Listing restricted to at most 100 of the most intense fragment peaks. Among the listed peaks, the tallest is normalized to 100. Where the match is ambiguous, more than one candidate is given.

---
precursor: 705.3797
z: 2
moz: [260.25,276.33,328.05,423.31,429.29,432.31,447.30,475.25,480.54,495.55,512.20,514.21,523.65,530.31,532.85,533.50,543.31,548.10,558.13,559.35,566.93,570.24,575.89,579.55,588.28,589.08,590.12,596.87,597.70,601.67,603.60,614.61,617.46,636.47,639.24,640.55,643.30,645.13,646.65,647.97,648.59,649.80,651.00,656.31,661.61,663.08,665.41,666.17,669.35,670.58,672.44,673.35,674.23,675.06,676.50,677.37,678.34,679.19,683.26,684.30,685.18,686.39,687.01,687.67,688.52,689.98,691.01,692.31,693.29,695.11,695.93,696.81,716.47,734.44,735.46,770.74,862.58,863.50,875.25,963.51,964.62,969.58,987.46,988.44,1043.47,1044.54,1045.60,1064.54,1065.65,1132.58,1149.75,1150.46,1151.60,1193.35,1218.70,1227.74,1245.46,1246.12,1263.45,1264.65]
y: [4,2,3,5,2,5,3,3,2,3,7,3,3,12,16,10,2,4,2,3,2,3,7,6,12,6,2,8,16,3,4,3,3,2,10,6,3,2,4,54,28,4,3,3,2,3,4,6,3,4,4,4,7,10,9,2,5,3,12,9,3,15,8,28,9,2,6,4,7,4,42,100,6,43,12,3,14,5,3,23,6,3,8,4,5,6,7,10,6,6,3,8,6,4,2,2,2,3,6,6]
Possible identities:
* DTETTKPTIYIK	99%
Molecular formula: C63H104N14O22 | Share of listed intensity explained: 48% | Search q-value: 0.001 | Measured neutral mass: 1408.745 Da
Labelled peaks: 260.25 = y2 | 328.05 = b3-H2O | 423.31 = y3 | 530.31 = b5-H2O | 532.85 = y9^2 | 548.10 = b5 | 588.28 = y10-H2O^2 | 597.70 = y10^2 | 647.97 = y11^2 | 676.50 = b6 | 677.37 = b6 M+1 | 696.81 = prec-H2O^2 | 716.47 = y6-H2O | 734.44 = y6 | 735.46 = y6 M+1 | 862.58 = y7 | 863.50 = y7 M+1 | 963.51 = y8 | 964.62 = y8 M+1 | 987.46 = b9 | 988.44 = b9 M+1 | 1064.54 = y9 | 1065.65 = y9 M+1 | 1132.58 = b10-H2O | 1150.46 = b10 | 1151.60 = b10 M+1

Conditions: Species listed for the study: Bathymodiolus thermophilus and Bathymodiolus azoricus. Experimental condition: material: gill tissue. The protease here was trypsin. MS2 resolution: low (0.5 m/z tolerance).